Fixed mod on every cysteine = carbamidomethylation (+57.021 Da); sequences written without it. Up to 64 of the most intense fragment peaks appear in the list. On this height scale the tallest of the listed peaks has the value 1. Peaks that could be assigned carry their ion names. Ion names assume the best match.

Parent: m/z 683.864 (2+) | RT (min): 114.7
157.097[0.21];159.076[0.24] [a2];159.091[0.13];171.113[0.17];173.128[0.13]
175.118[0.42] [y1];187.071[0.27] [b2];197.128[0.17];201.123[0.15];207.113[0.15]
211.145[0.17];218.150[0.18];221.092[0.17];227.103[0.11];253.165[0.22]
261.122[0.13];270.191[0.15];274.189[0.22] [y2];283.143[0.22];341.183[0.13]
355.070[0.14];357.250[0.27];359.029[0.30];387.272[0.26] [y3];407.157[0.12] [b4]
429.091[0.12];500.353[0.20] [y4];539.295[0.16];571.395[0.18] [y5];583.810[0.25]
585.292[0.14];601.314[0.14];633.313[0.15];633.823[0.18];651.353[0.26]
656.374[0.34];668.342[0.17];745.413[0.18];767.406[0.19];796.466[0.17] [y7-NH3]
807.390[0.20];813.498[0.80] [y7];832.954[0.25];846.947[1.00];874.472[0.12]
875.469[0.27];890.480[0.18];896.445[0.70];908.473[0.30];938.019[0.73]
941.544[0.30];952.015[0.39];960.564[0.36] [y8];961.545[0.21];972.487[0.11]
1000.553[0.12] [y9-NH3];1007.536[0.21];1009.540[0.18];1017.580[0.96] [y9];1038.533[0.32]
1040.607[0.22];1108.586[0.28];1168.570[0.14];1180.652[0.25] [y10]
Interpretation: GEYGFQNALIVR
Match probability: 0.90
PTMs: none
Theoretical neutral mass: 1365.7041 Da
Intensity explained: 28%
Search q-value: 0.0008
Source protein: Albumin (ALB, P02769)
Species: Bos taurus
Measured neutral mass: 1365.713 Da

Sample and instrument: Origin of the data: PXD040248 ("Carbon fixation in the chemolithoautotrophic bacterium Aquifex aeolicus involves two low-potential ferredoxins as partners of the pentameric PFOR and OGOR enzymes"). The specimen is from Aquifex aeolicus. Recorded for this sample: strain: VF5; material: cells; medium: SME mineral medium with thiosulfate under H2/CO2; time: late exponential phase; extract: total protein extract (5% SDS), S-Trap digestion. Cleaved with trypsin. Run on Q Exactive, fragmented with HCD.